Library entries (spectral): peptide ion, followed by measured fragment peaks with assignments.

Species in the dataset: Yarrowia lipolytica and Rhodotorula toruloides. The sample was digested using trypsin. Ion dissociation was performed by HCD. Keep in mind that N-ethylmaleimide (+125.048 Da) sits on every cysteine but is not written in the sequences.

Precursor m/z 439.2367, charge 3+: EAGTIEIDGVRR
| 110.070 | 1.9 |
| 113.070 | 2.3 |
| 129.101 | 2.1 |
| 131.081 | 14.5 | internal GT-28
| 136.075 | 3.6 |
| 141.065 | 2.8 | internal GT-18
| 155.081 | 14.1 |
| 159.076 | 9.0 | internal GT
| 173.091 | 9.4 | a2
| 175.118 | 7.6 | y1
| 183.076 | 14.0 | b2-18
| 187.143 | 4.4 | internal TI-28
| 197.128 | 2.5 | internal TI-18
| 201.086 | 2.3 | b2
| 212.102 | 2.0 |
| 215.138 | 6.0 | internal TI
| 226.154 | 1.9 |
| 243.133 | 5.7 | internal IE
| 244.093 | 2.2 |
| 244.158 | 42.3 | y4^2+
| 254.149 | 2.5 |
| 285.167 | 2.4 |
| 295.139 | 3.0 |
| 301.672 | 3.4 | y5^2+
| 308.663 | 3.0 |
| 313.150 | 4.2 |
| 317.670 | 1.8 |
| 319.854 | 4.0 |
| 323.134 | 14.5 |
| 330.184 | 2.2 |
| 331.124 | 1.9 |
| 341.145 | 15.8 | b4-18
| 347.532 | 1.9 |
| 358.214 | 29.2 | y6^2+
| 366.540 | 15.2 |
| 390.219 | 4.9 |
| 408.223 | 10.3 |
| 413.730 | 14.6 | y7-18^2+
| 414.226 | 1.8 | y7-17^2+
| 421.222 | 1.8 |
| 422.735 | 100.0 | y7^2+
| 425.211 | 1.9 |
| 427.230 | 11.7 |
| 436.219 | 3.8 |
| 448.230 | 7.4 |
| 461.265 | 2.3 |
| 470.281 | 3.8 | y4-17
| 479.277 | 93.3 | y8^2+
| 487.310 | 7.1 | y4
| 519.303 | 5.3 |
| 529.801 | 13.5 | y9^2+
| 547.298 | 11.0 |
| 549.307 | 13.3 | y10-18^2+
| 558.312 | 61.5 | y10^2+
| 585.311 | 5.5 | y5-17
| 593.830 | 10.8 | y11^2+
| 602.335 | 2.7 | y5
| 616.320 | 9.3 |
| 634.330 | 10.8 |
| 670.353 | 1.7 |
| 698.395 | 3.6 | y6-17
| 705.371 | 2.9 |
| 778.350 | 2.0 |
| 827.436 | 3.3 | y7-17
Probability correct: 99%

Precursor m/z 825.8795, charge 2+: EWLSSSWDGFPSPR
| 110.071 | 27.9 |
| 119.874 | 7.7 |
| 119.884 | 8.3 |
| 120.080 | 9.7 | immonium F
| 136.075 | 19.7 |
| 138.970 | 9.4 |
| 148.201 | 11.7 |
| 148.219 | 65.3 |
| 148.239 | 18.4 |
| 157.061 | 12.2 |
| 159.091 | 27.3 | immonium W
| 178.311 | 15.4 |
| 178.325 | 25.6 |
| 242.148 | 28.6 |
| 288.134 | 31.5 | a2
| 298.118 | 22.7 | b2-18
| 299.321 | 13.5 |
| 316.128 | 35.8 | b2
| 339.210 | 15.7 |
| 355.231 | 40.6 |
| 357.175 | 22.6 |
| 383.207 | 17.4 |
| 449.202 | 15.6 |
| 453.248 | 14.5 |
| 456.256 | 44.0 | y4
| 468.321 | 13.7 |
| 470.260 | 20.5 |
| 471.266 | 25.0 |
| 530.005 | 14.7 |
| 581.298 | 16.7 |
| 582.294 | 22.8 |
| 583.354 | 18.4 |
| 584.347 | 40.0 |
| 587.277 | 16.1 |
| 599.312 | 18.3 |
| 660.344 | 38.8 | y6
| 694.392 | 17.2 |
| 695.382 | 60.2 |
| 712.403 | 67.3 |
| 775.364 | 22.0 | y7
| 808.465 | 40.5 |
| 1048.482 | 60.6 | y9
| 1102.633 | 32.6 |
| 1135.517 | 42.6 | y10
| 1199.042 | 15.2 |
| 1222.547 | 100.0 | y11
| 1335.621 | 40.6 | y12
Probability correct: 99%

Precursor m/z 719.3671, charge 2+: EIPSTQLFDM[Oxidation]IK
| 120.080 | 4.1 | immonium F
| 129.101 | 2.1 | y1-18
| 136.075 | 4.4 |
| 147.112 | 4.4 | y1
| 157.096 | 3.2 | internal PS-28
| 159.090 | 2.7 |
| 171.148 | 2.2 |
| 175.119 | 2.1 |
| 178.323 | 3.8 |
| 185.091 | 6.4 | internal PS
| 197.128 | 3.2 |
| 207.113 | 2.1 |
| 215.117 | 1.6 |
| 215.138 | 21.0 | a2
| 230.112 | 2.1 | internal TQ
| 243.132 | 4.1 | b2
| 247.144 | 1.8 |
| 268.128 | 4.0 | internal PST-18
| 285.134 | 1.9 |
| 286.139 | 2.3 | internal PST
| 407.229 | 3.5 | y3
| 414.197 | 3.8 | internal PSTQ
| 497.258 | 5.0 | y8-18^2+
| 522.256 | 3.2 | y4
| 527.280 | 2.9 | internal PSTQL
| 563.797 | 1.7 |
| 566.304 | 8.8 | y10-64^2+
| 580.295 | 6.9 |
| 585.819 | 2.9 |
| 589.298 | 6.7 | y10-18^2+
| 598.304 | 100.0 | y10^2+
| 598.418 | 2.2 |
| 605.333 | 2.3 |
| 669.328 | 9.7 | y5
| 709.872 | 4.5 |
| 770.382 | 2.6 |
| 782.411 | 12.5 | y6
| 789.371 | 2.2 |
| 866.440 | 1.6 |
| 893.454 | 2.4 |
| 901.468 | 1.8 |
| 910.467 | 6.5 | y7
| 921.483 | 1.8 |
| 936.417 | 2.6 |
| 947.522 | 2.3 | y8-64
| 952.483 | 2.4 |
| 953.476 | 3.4 |
| 959.511 | 3.1 |
| 988.541 | 3.3 |
| 989.544 | 6.3 |
| 1011.517 | 10.1 | y8
| 1034.550 | 1.7 | y9-64
| 1040.522 | 1.8 |
| 1049.507 | 1.9 |
| 1059.573 | 1.7 |
| 1060.582 | 3.7 |
| 1077.559 | 1.9 |
| 1098.550 | 11.6 | y9
| 1108.557 | 1.9 |
| 1131.600 | 7.0 | y10-64
| 1188.631 | 1.8 |
| 1190.627 | 1.5 |
| 1195.600 | 27.4 | y10
| 1238.606 | 4.2 |
Probability correct: 99%

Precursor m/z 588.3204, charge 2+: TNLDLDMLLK
| 113.034 | 5.2 |
| 120.080 | 10.3 |
| 129.065 | 11.6 |
| 129.101 | 9.5 | y1-18
| 130.086 | 9.9 | y1-17
| 136.075 | 8.7 |
| 143.117 | 8.1 |
| 147.112 | 21.8 | y1
| 171.077 | 6.8 |
| 172.070 | 4.3 |
| 175.118 | 4.6 |
| 178.320 | 8.2 |
| 181.060 | 4.2 |
| 182.080 | 4.8 |
| 188.102 | 8.8 | a2
| 198.087 | 4.9 | b2-18
| 199.070 | 6.7 | b2-17
| 200.139 | 10.6 | internal NL-28
| 201.123 | 5.3 | internal LD-28
| 211.107 | 4.9 |
| 216.097 | 93.3 | b2
| 228.134 | 4.2 | internal NL
| 229.118 | 4.7 | internal LD
| 244.164 | 11.6 |
| 260.197 | 14.2 | y2
| 284.160 | 14.3 |
| 293.113 | 5.6 |
| 311.168 | 4.1 |
| 329.183 | 9.0 | b3
| 355.126 | 4.1 |
| 355.200 | 9.3 |
| 360.157 | 6.8 | internal LDM
| 373.281 | 9.5 | y3
| 392.674 | 4.7 |
| 427.184 | 16.8 | b4-17
| 444.211 | 7.8 | b4
| 473.244 | 8.5 | internal LDML
| 475.185 | 6.4 | internal DLDM
| 494.920 | 6.1 |
| 504.324 | 14.7 | y4
| 509.944 | 6.3 |
| 527.171 | 4.8 |
| 539.290 | 19.1 | b5-18
| 554.890 | 11.0 |
| 560.301 | 4.1 |
| 570.251 | 6.8 |
| 570.805 | 5.8 |
| 619.352 | 30.3 | y5
| 701.358 | 9.3 |
| 732.436 | 57.4 | y6
| 816.413 | 12.4 |
| 844.394 | 6.5 |
| 847.463 | 100.0 | y7
| 905.478 | 5.4 |
| 929.496 | 4.3 |
| 947.448 | 6.2 |
| 960.549 | 80.4 | y8
| 961.537 | 5.8 |
| 970.527 | 4.7 |
| 1045.778 | 4.1 |
| 1057.556 | 6.3 | y9-17
| 1061.485 | 14.6 |
| 1074.593 | 11.1 | y9
| 1077.574 | 11.7 |
Probability correct: 99%

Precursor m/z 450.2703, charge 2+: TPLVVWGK
| 110.071 | 2.5 |
| 120.080 | 3.2 |
| 127.085 | 1.2 |
| 129.102 | 7.8 | y1-18
| 130.086 | 2.6 | y1-17
| 138.777 | 1.2 |
| 139.897 | 1.4 |
| 143.117 | 2.7 |
| 147.112 | 7.1 | y1
| 153.102 | 2.6 |
| 155.081 | 2.9 |
| 158.095 | 1.8 |
| 159.091 | 2.7 | immonium W
| 169.132 | 4.1 |
| 171.112 | 21.2 | a2
| 178.323 | 4.3 |
| 181.095 | 2.8 | b2-18
| 183.149 | 14.6 | internal PL-28
| 185.092 | 1.8 |
| 185.165 | 5.0 | internal LV-28
| 186.123 | 5.8 | y2-18
| 197.127 | 2.5 |
| 199.107 | 11.9 | b2
| 200.138 | 3.0 |
| 204.133 | 10.4 | y2
| 211.143 | 9.8 | internal PL
| 213.159 | 3.4 | internal LV
| 217.138 | 2.2 |
| 234.143 | 4.2 |
| 239.740 | 1.5 |
| 272.170 | 7.1 |
| 275.142 | 2.3 |
| 294.181 | 3.5 | b3-18
| 297.100 | 1.6 |
| 303.132 | 1.9 |
| 310.176 | 2.0 |
| 310.213 | 4.6 | internal PLV
| 312.191 | 11.7 | b3
| 312.228 | 2.1 | internal LVV
| 356.976 | 5.3 |
| 372.036 | 2.5 |
| 389.819 | 4.0 |
| 390.213 | 21.9 | y3
| 399.746 | 100.0 | y7^2+
| 411.260 | 4.9 | b4
| 419.247 | 3.4 |
| 432.190 | 2.1 |
| 441.264 | 7.5 | p-18^2+
| 489.281 | 27.2 | y4
| 498.310 | 2.6 | internal LVVW
| 510.324 | 2.5 | b5
| 555.348 | 2.7 |
| 588.350 | 40.8 | y5
| 671.397 | 2.0 |
| 685.353 | 2.4 |
| 686.360 | 2.7 |
| 701.433 | 48.3 | y6
| 702.422 | 3.1 |
| 798.484 | 12.9 | y7
| 902.743 | 1.8 |
Probability correct: 99%

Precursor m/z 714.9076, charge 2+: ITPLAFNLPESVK
| 111.612 | 1.2 |
| 120.080 | 3.0 | immonium F
| 129.102 | 1.2 | y1-18
| 130.086 | 1.4 | y1-17
| 136.075 | 1.1 |
| 142.122 | 2.9 |
| 147.113 | 3.1 | y1
| 178.323 | 1.4 |
| 183.149 | 19.3 | internal PL-28
| 187.144 | 8.7 | a2
| 211.144 | 14.9 | internal PL
| 215.139 | 7.1 | b2
| 219.115 | 1.4 | internal AF
| 230.113 | 1.9 |
| 246.156 | 1.3 |
| 246.181 | 1.3 | y2
| 282.181 | 10.5 | internal PLA
| 294.181 | 2.3 | b3-18
| 312.192 | 1.9 | b3
| 333.214 | 3.1 | y3
| 383.230 | 1.4 | internal TPLA
| 397.282 | 1.1 |
| 401.255 | 2.0 |
| 429.249 | 2.6 | internal PLAF
| 496.315 | 2.0 | b5
| 526.267 | 2.5 |
| 543.293 | 1.9 | internal PLAFN
| 559.310 | 20.2 | y5
| 579.341 | 1.4 |
| 597.365 | 1.1 |
| 598.840 | 1.3 | y11-18^2+
| 607.844 | 100.0 | y11^2+
| 628.382 | 1.1 |
| 639.351 | 1.9 |
| 656.378 | 4.1 | internal PLAFNL
| 658.367 | 6.5 | y12^2+
| 672.393 | 6.0 | y6
| 697.346 | 2.0 |
| 705.900 | 3.3 | p-18^2+
| 786.436 | 13.1 | y7
| 870.507 | 1.5 | b8
| 882.470 | 1.2 |
| 933.504 | 26.1 | y8
| 1004.541 | 42.8 | y9
| 1036.561 | 1.4 |
| 1068.570 | 1.4 |
| 1117.625 | 10.5 | y10
| 1157.660 | 1.6 |
| 1192.725 | 1.2 |
| 1193.717 | 1.2 |
| 1199.619 | 3.6 |
| 1214.675 | 26.4 | y11
| 1229.572 | 1.0 |
Probability correct: 99%